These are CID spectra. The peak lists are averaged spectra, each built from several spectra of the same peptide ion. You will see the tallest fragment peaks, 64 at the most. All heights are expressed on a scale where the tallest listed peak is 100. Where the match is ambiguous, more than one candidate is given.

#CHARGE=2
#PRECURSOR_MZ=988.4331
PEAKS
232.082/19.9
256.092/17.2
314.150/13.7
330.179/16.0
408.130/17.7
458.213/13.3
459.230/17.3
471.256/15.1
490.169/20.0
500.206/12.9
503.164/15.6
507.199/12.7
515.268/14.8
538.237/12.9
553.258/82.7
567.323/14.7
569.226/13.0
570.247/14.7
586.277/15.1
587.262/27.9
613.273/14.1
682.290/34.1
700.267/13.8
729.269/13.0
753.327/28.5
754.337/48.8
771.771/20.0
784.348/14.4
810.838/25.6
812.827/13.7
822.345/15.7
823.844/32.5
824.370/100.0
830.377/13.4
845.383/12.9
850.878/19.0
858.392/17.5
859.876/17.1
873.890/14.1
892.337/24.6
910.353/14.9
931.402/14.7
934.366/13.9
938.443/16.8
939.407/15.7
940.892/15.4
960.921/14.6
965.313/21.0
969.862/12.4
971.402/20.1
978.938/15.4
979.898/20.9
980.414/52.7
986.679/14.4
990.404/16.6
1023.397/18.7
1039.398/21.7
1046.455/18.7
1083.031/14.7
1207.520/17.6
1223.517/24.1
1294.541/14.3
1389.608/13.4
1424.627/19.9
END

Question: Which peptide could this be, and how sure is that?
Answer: {"ETVQEC[+57.0215]YELAAEYENK": "99%"}

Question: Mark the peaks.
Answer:
553.26 y4
682.29 y5
753.33 y6
824.37 y7
1389.61 y11
823.84 y13++
458.21 b4
587.26 b5
910.35 b7
1039.40 b8
1223.52 b10
1294.54 b11
570.25 b5-NH3
729.27 b6-H2O
892.34 b7-H2O
979.90 prec-NH3++

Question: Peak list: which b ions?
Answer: b4, b5, b7, b8, b10 and b11.

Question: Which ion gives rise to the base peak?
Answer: The identity of the m/z 824.370 peak is y7: the last 7 residues (AAEYENK), charge 1+.

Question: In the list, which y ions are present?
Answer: y4, y5, y6, y7, y11 and y13.